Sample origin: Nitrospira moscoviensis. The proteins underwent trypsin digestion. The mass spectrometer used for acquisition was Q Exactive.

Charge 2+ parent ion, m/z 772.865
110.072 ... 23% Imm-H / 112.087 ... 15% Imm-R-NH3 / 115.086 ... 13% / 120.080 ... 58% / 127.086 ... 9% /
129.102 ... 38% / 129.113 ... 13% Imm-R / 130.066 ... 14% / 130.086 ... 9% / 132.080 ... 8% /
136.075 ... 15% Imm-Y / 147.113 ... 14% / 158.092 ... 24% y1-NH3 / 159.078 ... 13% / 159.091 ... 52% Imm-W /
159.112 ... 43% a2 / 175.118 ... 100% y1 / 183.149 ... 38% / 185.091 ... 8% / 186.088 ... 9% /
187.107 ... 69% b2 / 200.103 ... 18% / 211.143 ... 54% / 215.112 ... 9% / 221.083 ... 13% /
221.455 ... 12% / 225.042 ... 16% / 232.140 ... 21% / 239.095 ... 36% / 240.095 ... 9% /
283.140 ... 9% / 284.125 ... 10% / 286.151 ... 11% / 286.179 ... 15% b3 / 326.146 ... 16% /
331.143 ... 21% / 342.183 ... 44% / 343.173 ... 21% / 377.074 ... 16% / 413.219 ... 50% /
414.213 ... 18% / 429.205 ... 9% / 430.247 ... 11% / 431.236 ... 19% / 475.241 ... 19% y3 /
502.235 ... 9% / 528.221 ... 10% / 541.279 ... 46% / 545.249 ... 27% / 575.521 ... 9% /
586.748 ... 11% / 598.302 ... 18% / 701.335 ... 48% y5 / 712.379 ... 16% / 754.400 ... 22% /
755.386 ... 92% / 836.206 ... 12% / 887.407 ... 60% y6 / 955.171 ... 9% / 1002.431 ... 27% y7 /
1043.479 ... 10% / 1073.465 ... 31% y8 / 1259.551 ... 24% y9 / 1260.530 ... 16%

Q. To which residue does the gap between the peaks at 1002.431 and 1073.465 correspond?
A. The gap equals 71.034 and corresponds to alanine (A), which has a residue mass of 71.037.

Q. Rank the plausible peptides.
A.
1. SVVWADWPEHYR [99%]

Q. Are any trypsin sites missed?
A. The peptide contains none.

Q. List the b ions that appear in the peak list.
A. b2 and b3.

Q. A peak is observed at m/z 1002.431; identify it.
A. The peak at m/z 1002.431 is assigned to y7, which represents the last 7 residues (DWPEHYR), charge 1+.